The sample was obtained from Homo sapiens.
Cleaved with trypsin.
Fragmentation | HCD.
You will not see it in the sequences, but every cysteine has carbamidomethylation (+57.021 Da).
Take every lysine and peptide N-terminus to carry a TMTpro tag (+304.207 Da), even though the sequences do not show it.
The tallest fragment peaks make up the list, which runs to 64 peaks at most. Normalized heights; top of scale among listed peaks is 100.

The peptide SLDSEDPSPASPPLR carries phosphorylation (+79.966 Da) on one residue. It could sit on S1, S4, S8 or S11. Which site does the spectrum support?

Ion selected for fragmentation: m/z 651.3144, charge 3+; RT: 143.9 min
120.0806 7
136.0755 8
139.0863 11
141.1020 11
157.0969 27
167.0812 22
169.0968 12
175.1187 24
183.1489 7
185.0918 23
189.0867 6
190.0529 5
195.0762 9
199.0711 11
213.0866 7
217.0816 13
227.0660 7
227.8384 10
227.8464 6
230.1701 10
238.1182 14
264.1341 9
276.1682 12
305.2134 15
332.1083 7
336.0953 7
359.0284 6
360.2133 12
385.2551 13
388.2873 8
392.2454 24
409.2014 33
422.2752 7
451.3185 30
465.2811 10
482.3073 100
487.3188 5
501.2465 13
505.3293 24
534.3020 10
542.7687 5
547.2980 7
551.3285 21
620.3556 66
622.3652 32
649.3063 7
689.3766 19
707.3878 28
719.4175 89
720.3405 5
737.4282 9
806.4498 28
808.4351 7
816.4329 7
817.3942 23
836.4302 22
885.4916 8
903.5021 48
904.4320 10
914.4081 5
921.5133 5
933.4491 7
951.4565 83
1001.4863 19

S11 accounts for y7^2+ at 409.2014, y5 at 649.3063 and y7 at 817.3942, which S8 cannot do. Judged by y7^2+ at 409.2014, b4 at 707.3878 and b6 at 951.4565, the fit is to S11 and not to S4. The modification must be on S11, not on S1, to fit y7^2+ at 409.2014, b3 at 620.3556 and b6 at 951.4565. The site is S11, and the peptide is written SLDSEDPSPAS[+79.9663]PPLR.

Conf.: 99%
Fragment assignments: 175.1187 (y1); 385.2551 (y3); 482.3073 (y4); 649.3063 (y5); 720.3405 (y6); 817.3942 (y7); 409.2014 (y7^2+); 904.4320 (y8); 1001.4863 (y9); 501.2465 (y9^2+); 392.2454 (b1); 505.3293 (b2); 620.3556 (b3); 707.3878 (b4); 836.4302 (b5); 951.4565 (b6); 465.2811 (y4-NH3); 551.3285 (y5-H3PO4); 276.1682 (y5-H3PO4^2+); 622.3652 (y6-H3PO4); 719.4175 (y7-H3PO4); 360.2133 (y7-H3PO4^2+); 806.4498 (y8-H3PO4); 903.5021 (y9-H3PO4); 487.3188 (b2-H2O); 689.3766 (b4-H2O); 933.4491 (b6-H2O); 808.4351 (a5); 141.1020 (int PA-CO); 157.0969 (int PS-CO); 167.0812 (int PS-H2O); 169.0968 (int PA); 185.0918 (int PS); 189.0867 (int SE-CO); 199.0711 (int SE-H2O); 213.0866 (int DP); 217.0816 (int SE); 332.1083 (int DSE); 336.0953 (int PAS[+79.9663]); 305.2134 (tag ion)